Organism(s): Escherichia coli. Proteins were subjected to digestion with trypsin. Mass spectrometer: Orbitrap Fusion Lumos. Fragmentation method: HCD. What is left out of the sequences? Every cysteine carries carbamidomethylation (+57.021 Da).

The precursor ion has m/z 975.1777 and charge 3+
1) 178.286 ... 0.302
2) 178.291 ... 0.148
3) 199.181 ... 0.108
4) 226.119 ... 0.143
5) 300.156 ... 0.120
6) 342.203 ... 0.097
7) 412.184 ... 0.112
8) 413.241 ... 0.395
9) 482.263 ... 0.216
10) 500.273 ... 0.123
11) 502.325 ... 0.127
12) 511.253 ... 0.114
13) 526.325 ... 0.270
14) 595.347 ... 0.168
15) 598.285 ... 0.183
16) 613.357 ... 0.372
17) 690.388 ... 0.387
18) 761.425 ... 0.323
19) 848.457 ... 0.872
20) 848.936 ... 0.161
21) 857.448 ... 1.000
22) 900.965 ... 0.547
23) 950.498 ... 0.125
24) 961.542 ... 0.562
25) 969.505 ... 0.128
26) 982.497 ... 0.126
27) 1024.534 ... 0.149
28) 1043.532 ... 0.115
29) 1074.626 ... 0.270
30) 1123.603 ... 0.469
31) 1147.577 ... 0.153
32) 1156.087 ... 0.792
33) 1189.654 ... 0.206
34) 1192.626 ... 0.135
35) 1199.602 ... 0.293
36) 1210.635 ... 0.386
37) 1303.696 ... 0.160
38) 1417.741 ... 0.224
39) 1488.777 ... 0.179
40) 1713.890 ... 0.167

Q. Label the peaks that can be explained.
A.
y4: 502.325
y6 +GM: 690.388
y7 +A: 761.425
y8 +S: 848.457
y9 +L: 961.542
y10 +L: 1074.626
y11 +D: 1189.654
y12 +N: 1303.696
y13 +N: 1417.741
y14 +A: 1488.777
y16 +PQ: 1713.890
y16++: 857.448
y17++ +S: 900.965
y18++ +V: 950.498
y20++ +GE: 1043.532
y22++ +PQ: 1156.087
y23++ +S: 1199.602
b3 +IID: 342.203
b4 +A: 413.241
b5 +L: 526.325
b6 +S: 613.357
b10: 1024.534
b11 +V: 1123.603
b12 +S: 1210.635
y16-NH3++: 848.936
y22-NH3++: 1147.577
b6-H2O: 595.347
b12-H2O: 1192.626
a2: 199.181
prec-NH3+++: 969.505
internal PQ: 226.119
internal IDA: 300.156
internal PQGE: 412.184
internal PQGEV: 511.253
internal PQGEVS: 598.285

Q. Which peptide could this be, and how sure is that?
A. IIDALSPQGEVSPQANNDLLSAGMELLK
Conf.: confident